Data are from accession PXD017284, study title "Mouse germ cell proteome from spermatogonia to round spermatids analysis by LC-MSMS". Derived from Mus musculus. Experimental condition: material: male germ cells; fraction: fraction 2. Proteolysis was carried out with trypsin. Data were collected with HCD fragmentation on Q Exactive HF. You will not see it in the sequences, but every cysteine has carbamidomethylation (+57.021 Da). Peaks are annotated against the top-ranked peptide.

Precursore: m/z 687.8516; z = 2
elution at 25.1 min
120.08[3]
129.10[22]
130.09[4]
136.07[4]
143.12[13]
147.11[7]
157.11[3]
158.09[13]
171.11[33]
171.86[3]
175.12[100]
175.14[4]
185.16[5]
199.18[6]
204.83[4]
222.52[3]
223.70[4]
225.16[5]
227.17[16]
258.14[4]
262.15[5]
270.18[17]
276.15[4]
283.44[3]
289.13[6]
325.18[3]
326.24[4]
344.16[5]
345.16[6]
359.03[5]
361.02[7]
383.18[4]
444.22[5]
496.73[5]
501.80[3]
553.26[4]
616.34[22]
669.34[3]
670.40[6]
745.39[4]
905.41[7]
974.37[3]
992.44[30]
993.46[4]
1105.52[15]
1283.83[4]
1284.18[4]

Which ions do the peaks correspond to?
  175.12 y1
  616.34 y5
  745.39 y6
  905.41 y7
  992.44 y8
  496.73 y8^2
  1105.52 y9
  553.26 y9^2
  171.11 b2
  270.18 b3
  157.11 y1-H2O
  158.09 y1-NH3
  143.12 a2
  258.14 KE internal

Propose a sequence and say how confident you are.
VAVLSCEPSKER (confidence 99%)

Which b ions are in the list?
b2 and b3.